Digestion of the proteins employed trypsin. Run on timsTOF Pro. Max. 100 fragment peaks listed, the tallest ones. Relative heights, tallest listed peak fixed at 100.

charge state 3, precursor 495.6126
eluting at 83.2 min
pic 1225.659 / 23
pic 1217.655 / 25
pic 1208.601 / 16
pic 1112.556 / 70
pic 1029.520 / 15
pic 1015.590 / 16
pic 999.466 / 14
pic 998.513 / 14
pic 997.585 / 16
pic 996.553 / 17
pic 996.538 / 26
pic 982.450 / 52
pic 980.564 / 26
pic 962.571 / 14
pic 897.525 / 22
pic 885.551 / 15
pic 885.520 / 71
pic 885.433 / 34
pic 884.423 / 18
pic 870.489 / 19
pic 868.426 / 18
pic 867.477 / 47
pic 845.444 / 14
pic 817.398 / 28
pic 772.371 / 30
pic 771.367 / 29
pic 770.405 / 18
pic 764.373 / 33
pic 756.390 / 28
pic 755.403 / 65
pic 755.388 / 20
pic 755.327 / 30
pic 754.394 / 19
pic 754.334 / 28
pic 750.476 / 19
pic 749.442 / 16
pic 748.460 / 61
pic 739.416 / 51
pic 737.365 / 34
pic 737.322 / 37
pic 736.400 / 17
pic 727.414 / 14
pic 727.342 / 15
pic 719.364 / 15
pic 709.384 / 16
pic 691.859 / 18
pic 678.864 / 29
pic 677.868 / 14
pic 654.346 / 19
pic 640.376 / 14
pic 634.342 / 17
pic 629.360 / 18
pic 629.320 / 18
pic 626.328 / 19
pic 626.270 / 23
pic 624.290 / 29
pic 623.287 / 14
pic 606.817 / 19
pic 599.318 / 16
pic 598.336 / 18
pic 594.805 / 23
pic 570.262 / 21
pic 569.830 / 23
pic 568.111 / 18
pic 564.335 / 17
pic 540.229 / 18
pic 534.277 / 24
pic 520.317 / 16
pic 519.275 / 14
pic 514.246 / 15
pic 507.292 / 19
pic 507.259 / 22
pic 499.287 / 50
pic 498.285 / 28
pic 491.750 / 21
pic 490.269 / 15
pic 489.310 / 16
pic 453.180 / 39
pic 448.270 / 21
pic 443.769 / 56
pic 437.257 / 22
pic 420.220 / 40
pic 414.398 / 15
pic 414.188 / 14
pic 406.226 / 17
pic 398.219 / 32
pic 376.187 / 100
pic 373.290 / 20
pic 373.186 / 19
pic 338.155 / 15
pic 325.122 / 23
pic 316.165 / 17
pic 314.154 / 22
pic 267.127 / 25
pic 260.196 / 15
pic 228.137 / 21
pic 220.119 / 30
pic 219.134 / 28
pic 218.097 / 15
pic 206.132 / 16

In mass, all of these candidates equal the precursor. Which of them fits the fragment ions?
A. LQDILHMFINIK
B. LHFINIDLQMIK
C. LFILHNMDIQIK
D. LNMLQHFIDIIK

LNMLQHFIDIIK, option D. b and y ions with a match: 4 for A, 3 for B, 3 for C and 9 for D.

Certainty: good, 95%
Assignments: 260.196 y2 +IK, 748.460 y6, 885.520 y7 +H, 507.292 y8++ +Q, 629.360 y10++ +ML, 228.137 b2 +LN, 737.365 b6, 1112.556 b9 +FID, 1225.659 b10 +I, 996.553 y8-NH3, 498.285 y8-H2O++, 677.868 y11-NH3++, 719.364 b6-H2O, 490.269 b8-H2O++, 1208.601 b10-NH3, 709.384 a6